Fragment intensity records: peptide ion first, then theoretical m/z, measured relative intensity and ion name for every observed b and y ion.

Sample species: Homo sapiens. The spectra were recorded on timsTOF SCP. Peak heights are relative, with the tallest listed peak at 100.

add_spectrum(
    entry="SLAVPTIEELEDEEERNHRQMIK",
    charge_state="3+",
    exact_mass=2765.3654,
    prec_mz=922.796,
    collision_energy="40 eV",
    ions={272.160: (100, "b3"), 371.229: (39, "b4"), 468.282: (66, "b5"), 735.368: (21, "y11^2"), 1042.987: (60, "y16^2"), 1198.579: (93, "y19^2"), 1248.113: (36, "y20^2")}
)

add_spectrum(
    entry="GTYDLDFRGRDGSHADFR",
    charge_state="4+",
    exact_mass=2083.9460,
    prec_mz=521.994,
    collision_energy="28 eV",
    ions={322.187: (81, "y2"), 508.251: (85, "y4"), 550.251: (100, "b5"), 559.260: (66, "y10^2"), 645.310: (84, "y5"), 789.364: (52, "y7")}
)

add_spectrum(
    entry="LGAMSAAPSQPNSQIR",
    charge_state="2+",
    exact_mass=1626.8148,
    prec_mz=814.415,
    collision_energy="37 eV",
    ions={242.150: (43, "b3"), 288.203: (100, "y2"), 460.222: (66, "b5"), 531.260: (82, "b6"), 602.297: (82, "b7"), 714.389: (68, "y6"), 842.448: (44, "y7"), 914.440: (91, "b10"), 929.480: (75, "y8"), 1026.533: (61, "y9"), 1097.570: (42, "y10"), 1168.607: (60, "y11"), 1255.639: (8, "y12")}
)

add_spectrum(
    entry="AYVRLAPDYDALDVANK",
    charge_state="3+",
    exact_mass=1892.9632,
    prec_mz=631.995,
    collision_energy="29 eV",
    ions={235.108: (45, "b2"), 332.193: (35, "y3"), 431.261: (35, "y4"), 490.277: (31, "b4"), 504.753: (44, "y9^2"), 525.274: (54, "b9^2"), 546.288: (86, "y5"), 582.788: (60, "b10^2"), 603.361: (12, "b5"), 610.793: (46, "y11^2"), 618.306: (100, "b11^2"), 659.372: (56, "y6"), 674.398: (99, "b6"), 730.409: (35, "y7"), 771.451: (12, "b7"), 780.904: (28, "y14^2"), 830.439: (52, "y15^2"), 845.436: (61, "y8"), 886.478: (34, "b8"), 1008.500: (36, "y9"), 1123.527: (44, "y10"), 1164.568: (22, "b10"), 1220.579: (42, "y11"), 1235.605: (17, "b11")}
)